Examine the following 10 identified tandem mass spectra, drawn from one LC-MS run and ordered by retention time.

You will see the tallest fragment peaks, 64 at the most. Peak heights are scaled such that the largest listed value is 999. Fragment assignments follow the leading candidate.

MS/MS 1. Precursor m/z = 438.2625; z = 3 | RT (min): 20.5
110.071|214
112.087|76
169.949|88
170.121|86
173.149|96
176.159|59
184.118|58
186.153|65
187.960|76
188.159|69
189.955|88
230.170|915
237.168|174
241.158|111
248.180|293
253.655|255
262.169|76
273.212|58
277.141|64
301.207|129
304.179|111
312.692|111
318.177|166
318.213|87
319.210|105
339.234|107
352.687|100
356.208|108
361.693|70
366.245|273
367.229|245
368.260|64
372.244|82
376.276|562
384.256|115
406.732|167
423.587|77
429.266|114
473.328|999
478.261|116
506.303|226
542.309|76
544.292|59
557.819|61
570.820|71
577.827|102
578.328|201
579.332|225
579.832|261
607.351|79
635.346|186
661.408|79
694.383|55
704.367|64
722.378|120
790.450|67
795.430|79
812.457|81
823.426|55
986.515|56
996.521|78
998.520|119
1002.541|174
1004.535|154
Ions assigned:
y(1)	376.276
y(2)	473.328
y(2)++	237.168
y(4)	661.408
y(5)	790.450
b(1)	367.229
b(1)++	184.118
b(2)++	262.169
b(2)-NH3	506.303
b(2)-NH3++	253.655
b(3)-NH3	635.346
b(3)-NH3++	318.177
b(4)-NH3	722.378
b(4)-NH3++	361.693
b(5)-NH3	823.426
a(1)	339.234
imm. H	110.071
imm. R-NH3	112.087
whole tag	230.170
Peptide: [TMT6plex]-HRESTPK[TMT6plex]
ID confidence: 99%
Mods: a TMT 6/10/11-plex tag on the N-terminus and a TMT 6/10/11-plex tag on K7
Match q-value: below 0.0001
Order not shown by the fragments: S4-T5

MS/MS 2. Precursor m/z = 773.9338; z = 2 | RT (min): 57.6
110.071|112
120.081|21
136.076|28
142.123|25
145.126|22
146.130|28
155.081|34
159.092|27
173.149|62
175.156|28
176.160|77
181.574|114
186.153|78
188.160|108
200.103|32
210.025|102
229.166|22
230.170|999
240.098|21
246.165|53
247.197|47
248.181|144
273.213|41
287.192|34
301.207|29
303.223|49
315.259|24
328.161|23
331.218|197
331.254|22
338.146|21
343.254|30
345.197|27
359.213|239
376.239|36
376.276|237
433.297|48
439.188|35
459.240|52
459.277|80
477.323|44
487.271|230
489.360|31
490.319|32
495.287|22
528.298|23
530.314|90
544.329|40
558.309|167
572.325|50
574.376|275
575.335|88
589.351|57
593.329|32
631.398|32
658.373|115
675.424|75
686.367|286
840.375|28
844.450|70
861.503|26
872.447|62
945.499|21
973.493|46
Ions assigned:
y(1)	376.276
y(2)	477.323
y(3)	574.376
y(4)	675.424
y(5)	861.503
y(6)++	495.287
b(1)	359.213
b(2)	487.271
b(3)	558.309
b(4)	686.367
b(5)	872.447
b(6)	973.493
a(1)	331.218
a(2)	459.277
a(3)	530.314
a(4)	658.373
a(5)	844.450
a(6)	945.499
QAQ internal	328.161
imm. W	159.092
whole tag	230.170
Peptide: [TMT6plex]-EQAQWTPTK[TMT6plex]
ID confidence: 99%
Mods: a TMT 6/10/11-plex tag on the N-terminus and a TMT 6/10/11-plex tag on K9
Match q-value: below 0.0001
Order not shown by the fragments: none

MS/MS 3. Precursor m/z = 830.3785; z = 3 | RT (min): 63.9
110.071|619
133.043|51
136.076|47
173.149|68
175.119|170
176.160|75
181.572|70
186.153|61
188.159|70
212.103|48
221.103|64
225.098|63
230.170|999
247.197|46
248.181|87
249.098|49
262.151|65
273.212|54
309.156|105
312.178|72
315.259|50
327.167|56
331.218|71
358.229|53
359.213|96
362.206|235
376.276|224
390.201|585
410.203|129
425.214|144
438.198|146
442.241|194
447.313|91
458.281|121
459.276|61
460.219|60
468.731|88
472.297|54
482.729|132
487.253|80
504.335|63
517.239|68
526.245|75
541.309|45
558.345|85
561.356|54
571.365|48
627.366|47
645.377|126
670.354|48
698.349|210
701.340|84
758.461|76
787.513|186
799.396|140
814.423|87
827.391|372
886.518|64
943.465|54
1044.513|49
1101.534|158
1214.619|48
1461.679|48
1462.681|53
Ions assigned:
y(1)	175.119
y(2)	262.151
b(1)	390.201
b(2)	487.253
b(4)	698.349
b(5)	827.391
b(6)++	482.729
b(7)++	526.245
y(4)-CH4SO	442.241
y(5)-CH4SO	541.309
y(6)-CH4SO	701.340
y(7)-CH4SO	814.423
y(8)-CH4SO	943.465
y(9)-CH4SO	1044.513
y(10)-CH4SO	1101.534
y(11)-CH4SO	1214.619
y(13)-CH4SO	1461.679
b(7)-H2O++	517.239
a(1)	362.206
a(4)	670.354
a(5)	799.396
PPN internal	309.156
PPNE internal	438.198
imm. H	110.071
imm. C(cam)	133.043
whole tag	230.170
y(13)-CH4SO M+1	1462.681
Peptide: [TMT6plex]-C[Carbamidomethyl]PPNEHSC[Carbamidomethyl]LGTELC[Carbamidomethyl]VPM[Oxidation]SR
ID confidence: 90%
Mods: a TMT 6/10/11-plex tag on the N-terminus, carbamidomethylation on C1, carbamidomethylation on C8, carbamidomethylation on C14 and oxidation on M17
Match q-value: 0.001
Order not shown by the fragments: P3-N4, C8-M17

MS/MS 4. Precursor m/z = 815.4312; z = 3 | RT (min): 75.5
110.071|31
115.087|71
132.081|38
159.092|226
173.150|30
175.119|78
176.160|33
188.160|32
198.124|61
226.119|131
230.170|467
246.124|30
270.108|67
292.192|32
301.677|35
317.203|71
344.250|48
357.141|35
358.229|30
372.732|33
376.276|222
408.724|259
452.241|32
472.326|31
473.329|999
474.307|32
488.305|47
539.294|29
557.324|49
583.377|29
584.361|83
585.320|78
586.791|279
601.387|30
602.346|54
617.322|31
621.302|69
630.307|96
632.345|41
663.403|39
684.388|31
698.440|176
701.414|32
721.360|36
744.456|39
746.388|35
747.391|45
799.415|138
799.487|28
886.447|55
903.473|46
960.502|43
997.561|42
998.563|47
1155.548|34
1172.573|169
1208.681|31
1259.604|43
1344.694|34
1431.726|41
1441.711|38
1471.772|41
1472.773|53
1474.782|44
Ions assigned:
y(1)	376.276
y(2)	473.329
y(3)	601.387
y(4)	698.440
y(5)	799.487
b(3)	602.346
b(3)++	301.677
b(4)	701.414
b(5)++	408.724
b(6)	903.473
b(6)++	452.241
b(9)	1172.573
b(9)++	586.791
b(10)	1259.604
b(10)++	630.307
y(3)-H2O	583.377
y(3)-NH3	584.361
b(3)-NH3	585.320
b(4)-NH3	684.388
b(5)-NH3	799.415
b(6)-NH3	886.447
b(9)-NH3	1155.548
b(10)-H2O++	621.302
b(12)-H2O	1441.711
b(12)-H2O++	721.360
PQ-CO internal	198.124
PQ internal	226.119
PGD internal	270.108
DSPG internal	357.141
imm. W	159.092
whole tag	230.170
Peptide: [TMT6plex]-RSEVDSPGDSLSWTPQPK[TMT6plex]
ID confidence: 99%
Mods: a TMT 6/10/11-plex tag on the N-terminus and a TMT 6/10/11-plex tag on K18
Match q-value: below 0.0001
Order not shown by the fragments: R1-E3, P7-D9, L11-W13

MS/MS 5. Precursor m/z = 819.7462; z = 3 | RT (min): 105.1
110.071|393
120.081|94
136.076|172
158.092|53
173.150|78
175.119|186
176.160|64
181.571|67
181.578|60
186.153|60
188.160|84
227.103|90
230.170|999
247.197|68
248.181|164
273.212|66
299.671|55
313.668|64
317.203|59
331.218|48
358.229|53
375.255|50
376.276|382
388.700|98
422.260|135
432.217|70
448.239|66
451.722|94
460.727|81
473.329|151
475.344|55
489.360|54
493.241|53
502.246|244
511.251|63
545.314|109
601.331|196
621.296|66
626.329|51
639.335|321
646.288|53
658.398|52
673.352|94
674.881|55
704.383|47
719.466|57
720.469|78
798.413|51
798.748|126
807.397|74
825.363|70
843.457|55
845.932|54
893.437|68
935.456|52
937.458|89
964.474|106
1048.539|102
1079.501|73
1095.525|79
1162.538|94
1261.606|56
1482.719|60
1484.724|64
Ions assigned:
y(1)	175.119
y(6)	621.296
y(8)	807.397
y(9)	935.456
y(10)	1048.539
y(1)-NH3	158.092
b(4)-CH4SO	704.383
precursor-CH4SO+++	798.413
imm. Y	136.076
whole tag	230.170
precursor-CH4SO+++ M+1	798.748
Peptide: [TMT6plex]-M[Oxidation]YIDRLQEDLQSVSSGSQR
ID confidence: 90%
Mods: a TMT 6/10/11-plex tag on the N-terminus and oxidation on M1
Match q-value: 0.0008
Order not shown by the fragments: M1-D9, S12-V13, S14-Q18

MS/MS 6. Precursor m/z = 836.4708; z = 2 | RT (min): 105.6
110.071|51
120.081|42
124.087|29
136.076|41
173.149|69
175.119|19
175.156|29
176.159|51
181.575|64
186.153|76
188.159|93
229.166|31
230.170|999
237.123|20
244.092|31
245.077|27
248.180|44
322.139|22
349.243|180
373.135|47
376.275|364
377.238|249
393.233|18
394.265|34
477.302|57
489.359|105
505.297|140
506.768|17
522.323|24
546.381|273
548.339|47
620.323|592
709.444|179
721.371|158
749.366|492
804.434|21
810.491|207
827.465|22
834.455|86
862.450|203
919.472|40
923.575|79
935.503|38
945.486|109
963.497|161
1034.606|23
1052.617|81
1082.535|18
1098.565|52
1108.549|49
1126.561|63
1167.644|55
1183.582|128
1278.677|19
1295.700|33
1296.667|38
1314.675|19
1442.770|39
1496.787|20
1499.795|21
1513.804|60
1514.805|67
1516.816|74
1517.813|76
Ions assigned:
y(1)	376.275
y(2)	489.359
y(3)	546.381
y(4)	709.444
y(5)	810.491
y(6)	923.575
y(7)	1052.617
y(8)	1167.644
y(9)	1295.700
b(1)	377.238
b(2)	505.297
b(3)	620.323
b(4)	749.366
b(5)	862.450
b(6)	963.497
b(7)	1126.561
b(8)	1183.582
b(9)	1296.667
y(7)-H2O	1034.606
b(6)-H2O	945.486
b(7)-H2O	1108.549
a(1)	349.243
a(2)	477.302
a(4)	721.371
a(5)	834.455
a(6)	935.503
a(7)	1098.565
precursor-H2O++	827.465
QD internal	244.092
DE internal	245.077
TYG internal	322.139
QDE internal	373.135
imm. F	120.081
imm. Y	136.076
whole tag	230.170
Peptide: [TMT6plex]-FQDEITYGLK[TMT6plex]
ID confidence: 99%
Mods: a TMT 6/10/11-plex tag on the N-terminus and a TMT 6/10/11-plex tag on K10
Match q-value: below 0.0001
Order not shown by the fragments: none

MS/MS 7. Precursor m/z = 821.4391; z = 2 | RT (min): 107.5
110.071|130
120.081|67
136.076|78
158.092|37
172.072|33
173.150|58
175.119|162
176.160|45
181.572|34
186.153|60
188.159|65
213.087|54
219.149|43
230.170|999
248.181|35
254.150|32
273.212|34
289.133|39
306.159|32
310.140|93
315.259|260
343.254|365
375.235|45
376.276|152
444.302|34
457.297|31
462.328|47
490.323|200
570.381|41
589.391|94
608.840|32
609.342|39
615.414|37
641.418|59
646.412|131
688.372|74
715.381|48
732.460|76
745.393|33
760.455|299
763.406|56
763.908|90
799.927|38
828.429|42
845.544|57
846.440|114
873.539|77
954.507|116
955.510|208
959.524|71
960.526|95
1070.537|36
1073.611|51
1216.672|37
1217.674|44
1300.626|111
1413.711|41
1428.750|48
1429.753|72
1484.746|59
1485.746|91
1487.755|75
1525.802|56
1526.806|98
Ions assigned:
y(1)	175.119
y(2)	306.159
y(8)	954.507
b(1)	343.254
b(2)	444.302
b(4)	688.372
b(5)	745.393
b(6)	846.440
b(7)	959.524
y(1)-NH3	158.092
y(2)-NH3	289.133
b(6)-H2O	828.429
a(1)	315.259
imm. Y	136.076
whole tag	230.170
Peptide: [TMT6plex]-ITEDGTLLYTMR
ID confidence: 99%
Mods: a TMT 6/10/11-plex tag on the N-terminus
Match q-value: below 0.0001
Order not shown by the fragments: E3-D4, L8-T10

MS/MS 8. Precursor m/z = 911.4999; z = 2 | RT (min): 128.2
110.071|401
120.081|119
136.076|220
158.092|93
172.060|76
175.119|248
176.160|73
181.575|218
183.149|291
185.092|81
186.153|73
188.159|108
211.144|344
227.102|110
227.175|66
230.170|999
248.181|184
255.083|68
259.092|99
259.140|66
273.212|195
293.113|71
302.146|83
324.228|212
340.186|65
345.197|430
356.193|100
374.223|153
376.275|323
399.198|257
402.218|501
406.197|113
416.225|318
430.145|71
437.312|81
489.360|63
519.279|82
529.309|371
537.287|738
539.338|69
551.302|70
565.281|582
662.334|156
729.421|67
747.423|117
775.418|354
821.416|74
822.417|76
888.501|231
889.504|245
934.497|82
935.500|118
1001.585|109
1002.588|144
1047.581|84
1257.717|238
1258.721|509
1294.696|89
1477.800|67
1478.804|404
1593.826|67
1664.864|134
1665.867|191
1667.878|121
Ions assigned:
y(1)	175.119
y(4)	416.225
y(5)	529.309
y(7)	821.416
y(8)	934.497
y(9)	1047.581
y(11)	1257.717
y(13)	1477.800
b(1)	345.197
b(2)	402.218
b(3)	565.281
b(4)	662.334
b(5)	775.418
b(6)	888.501
b(7)	1001.585
y(1)-NH3	158.092
y(3)-NH3	302.146
y(4)-NH3	399.198
a(2)	374.223
a(3)	537.287
a(5)	747.423
PI-CO internal	183.149
PS internal	185.092
PI internal	211.144
II internal	227.175
YE internal	293.113
PII internal	324.228
EIP internal	340.186
LYE internal	406.197
PIIL internal	437.312
ILYE internal	519.279
PIILYE internal	729.421
imm. Y	136.076
whole tag	230.170
y(7) M+1	822.417
b(6) M+1	889.504
Peptide: [TMT6plex]-DGYPIILYEIPSGR
ID confidence: 99%
Mods: a TMT 6/10/11-plex tag on the N-terminus
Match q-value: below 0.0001
Order not shown by the fragments: Y8-E9, P11-G13

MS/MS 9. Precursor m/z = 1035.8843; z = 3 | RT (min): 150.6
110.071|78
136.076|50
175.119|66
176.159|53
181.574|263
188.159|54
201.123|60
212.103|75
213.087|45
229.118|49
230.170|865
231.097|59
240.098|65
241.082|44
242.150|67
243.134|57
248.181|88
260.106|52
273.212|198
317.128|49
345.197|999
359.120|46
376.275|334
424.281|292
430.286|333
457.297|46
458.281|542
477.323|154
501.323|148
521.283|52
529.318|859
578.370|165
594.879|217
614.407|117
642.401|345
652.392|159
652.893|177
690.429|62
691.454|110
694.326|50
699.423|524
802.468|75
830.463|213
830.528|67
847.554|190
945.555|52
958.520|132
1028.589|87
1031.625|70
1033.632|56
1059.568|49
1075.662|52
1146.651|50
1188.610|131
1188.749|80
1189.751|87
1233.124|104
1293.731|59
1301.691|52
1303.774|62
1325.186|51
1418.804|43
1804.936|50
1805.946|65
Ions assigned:
y(1)	376.275
y(2)	477.323
y(3)	578.370
y(4)	691.454
y(5)	847.554
y(5)++	424.281
y(7)	1075.662
y(8)	1188.749
y(8)++	594.879
y(9)	1303.774
y(9)++	652.392
y(10)	1418.804
y(13)	1804.936
b(1)	345.197
b(2)	458.281
b(3)	529.318
b(4)	642.401
b(5)	699.423
b(6)	830.463
b(7)	958.520
b(8)	1059.568
b(9)	1188.610
b(10)	1301.691
y(5)-NH3	830.528
y(6)-NH3	945.555
a(2)	430.286
a(3)	501.323
a(4)	614.407
a(6)	802.468
DI-CO internal	201.123
TE-H2O internal	213.087
DI internal	229.118
TE internal	231.097
ALG internal	242.150
EI internal	243.134
MQ internal	260.106
GMQ internal	317.128
QDD internal	359.120
whole tag	230.170
y(9)++ M+1	652.893
y(8) M+1	1189.751
y(13) M+1	1805.946
Peptide: [TMT6plex]-DIALGMQTEIEEQDDILDRLTTK[TMT6plex]
ID confidence: 99%
Mods: a TMT 6/10/11-plex tag on the N-terminus and a TMT 6/10/11-plex tag on K23
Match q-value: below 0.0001
Order not shown by the fragments: E11-Q13, L17-D18

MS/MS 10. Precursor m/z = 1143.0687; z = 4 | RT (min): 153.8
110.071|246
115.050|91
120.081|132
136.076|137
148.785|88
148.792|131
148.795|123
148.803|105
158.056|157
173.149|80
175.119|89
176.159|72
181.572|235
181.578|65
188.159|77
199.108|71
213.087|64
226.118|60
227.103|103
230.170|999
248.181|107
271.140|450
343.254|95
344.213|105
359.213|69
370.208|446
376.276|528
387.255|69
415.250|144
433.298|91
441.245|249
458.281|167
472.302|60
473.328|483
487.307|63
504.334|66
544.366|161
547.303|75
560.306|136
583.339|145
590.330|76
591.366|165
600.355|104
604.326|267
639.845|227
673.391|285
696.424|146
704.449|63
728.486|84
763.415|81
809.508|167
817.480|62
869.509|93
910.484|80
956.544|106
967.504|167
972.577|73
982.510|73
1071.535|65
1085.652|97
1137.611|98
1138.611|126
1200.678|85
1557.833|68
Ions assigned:
y(1)	376.276
y(2)	504.334
b(3)	560.306
b(4)	673.391
b(6)	869.509
b(7)	956.544
b(8)++	547.303
b(9)++	604.326
b(10)++	639.845
y(2)-NH3	487.307
imm. H	110.071
imm. F	120.081
imm. Y	136.076
whole tag	230.170
Peptide: [TMT6plex]-C[Carbamidomethyl]GLLPVSHNALLVGDMAYYDFNGEMEQEADRINLQK[TMT6plex]
ID confidence: 90%
Mods: a TMT 6/10/11-plex tag on the N-terminus, carbamidomethylation on C1 and a TMT 6/10/11-plex tag on K36
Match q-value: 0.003
Order not shown by the fragments: C1-L3, P5-V6, L11-L34

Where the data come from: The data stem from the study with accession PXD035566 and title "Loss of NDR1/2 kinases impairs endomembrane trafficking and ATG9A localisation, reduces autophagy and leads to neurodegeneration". The specimen is from Mus musculus. Experimental condition: strain: C57BL/6J background; material: hippocampus; time: postnatal day 20; extract: total proteome (phospho-enrichment flow-through), high-pH reversed-phase fraction; tmt mix: 5 control and 5 Ndr1/2 double knockout hippocampi; fraction: high-pH fraction 4. Protease for the digest: trypsin. MS instrument: Orbitrap Eclipse | fragmentation: HCD.